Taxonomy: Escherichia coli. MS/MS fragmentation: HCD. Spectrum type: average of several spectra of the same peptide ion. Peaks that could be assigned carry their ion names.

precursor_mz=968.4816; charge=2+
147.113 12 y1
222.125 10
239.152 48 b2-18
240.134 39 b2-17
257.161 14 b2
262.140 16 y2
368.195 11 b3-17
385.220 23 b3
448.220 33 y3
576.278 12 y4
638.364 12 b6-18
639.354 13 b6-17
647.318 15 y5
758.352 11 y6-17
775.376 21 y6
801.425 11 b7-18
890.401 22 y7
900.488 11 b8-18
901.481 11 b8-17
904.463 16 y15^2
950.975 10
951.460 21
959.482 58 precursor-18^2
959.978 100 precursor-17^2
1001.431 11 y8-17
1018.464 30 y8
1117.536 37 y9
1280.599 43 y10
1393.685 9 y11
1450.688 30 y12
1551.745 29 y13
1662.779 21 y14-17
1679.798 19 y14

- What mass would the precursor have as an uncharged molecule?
  1934.949 Da, i.e. (m/z − 1.00728) × 2.

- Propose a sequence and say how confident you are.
  QKQTGLYVQDQAQWDK
Match probability: 0.99
Other possibilities: nothing close

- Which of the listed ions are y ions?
  y1, y2, y3, y4, y5, y6, y7, y8, y9, y10, y11, y12, y13, y14 and y15.